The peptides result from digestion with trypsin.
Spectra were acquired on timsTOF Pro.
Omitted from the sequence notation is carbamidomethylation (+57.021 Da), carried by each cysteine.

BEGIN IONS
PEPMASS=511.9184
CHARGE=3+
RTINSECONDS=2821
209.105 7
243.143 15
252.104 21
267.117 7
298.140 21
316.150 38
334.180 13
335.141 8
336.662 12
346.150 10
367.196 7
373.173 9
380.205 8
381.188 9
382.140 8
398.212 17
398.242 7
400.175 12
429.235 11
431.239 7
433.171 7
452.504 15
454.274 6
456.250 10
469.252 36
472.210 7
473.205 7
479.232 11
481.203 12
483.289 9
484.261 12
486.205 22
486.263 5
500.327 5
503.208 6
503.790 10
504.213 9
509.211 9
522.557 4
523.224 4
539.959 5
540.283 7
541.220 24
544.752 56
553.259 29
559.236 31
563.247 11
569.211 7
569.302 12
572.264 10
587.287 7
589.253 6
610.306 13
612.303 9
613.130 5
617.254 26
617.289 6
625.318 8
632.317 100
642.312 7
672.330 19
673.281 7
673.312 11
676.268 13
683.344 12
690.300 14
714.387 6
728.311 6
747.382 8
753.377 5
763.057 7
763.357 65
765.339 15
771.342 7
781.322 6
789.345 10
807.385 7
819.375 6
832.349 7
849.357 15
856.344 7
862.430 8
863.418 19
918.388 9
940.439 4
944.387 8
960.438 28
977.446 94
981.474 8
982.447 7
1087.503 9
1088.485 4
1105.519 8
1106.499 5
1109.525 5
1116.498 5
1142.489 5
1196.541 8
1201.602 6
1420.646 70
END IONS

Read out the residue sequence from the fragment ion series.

A precursor at m/z 511.9184 with charge 3+ means a neutral mass of 1532.733 Da.

Here is the y series, read from the C-terminus and starting from water plus a proton (19.018):
y ion 398.212: +379.194 = a gap of unknown composition
y ion 469.252: +71.040 = A
y ion 632.317: +163.065 = Y
y ion 763.357: +131.040 = M
y ion 862.430: +99.073 = V
y ion 977.446: +115.016 = D
y ion 1105.519: +128.073 = Q
y ion 1420.646: +315.127 = a gap, perhaps E + W
Mass difference, last y ion to MH+: 113.09 = L/I

Starting from a proton (1.007), the b series reads from the N-terminus:
b ion 316.150: +315.143 = a gap of unknown composition
b ion 429.235: +113.085 = L/I
b ion 672.330: +243.095 = a gap, perhaps D + Q, or E + N, or G + W

Given the precursor mass, the b ion at 316.150 and the y ion at 1420.646 break bonds that are 202.05 apart: a gap, perhaps D + S

Together the steps give L[202.05]LQDVMYA[379.194], with each open stretch written as its mass. Read L as L or I.

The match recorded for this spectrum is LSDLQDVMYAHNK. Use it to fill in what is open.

The gap of 202.05 is SD, calculated 202.059.
The gap of 379.194 is HNK, calculated 379.197.
Total: 1532.729 Da calculated, 1532.733 Da from the precursor.

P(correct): 99%
Peak labels: 398.21 = y3 | 469.25 = y4 | 632.32 = y5 | 763.36 = y6 | 862.43 = y7 | 977.45 = y8 | 1105.52 = y9 | 553.26 = y9²⁺ | 1420.65 = y12 | 316.15 = b3 | 429.24 = b4 | 672.33 = b6 | 243.14 = y2-H2O | 380.21 = y3-H2O | 381.19 = y3-NH3 | 960.44 = y8-NH3 | 1087.50 = y9-H2O | 1088.49 = y9-NH3 | 544.75 = y9-NH3²⁺ | 298.14 = b3-H2O | 753.38 = b7-H2O | 209.11 = int. AH | 503.21 = int. MYAH | 509.21 = int. DVMY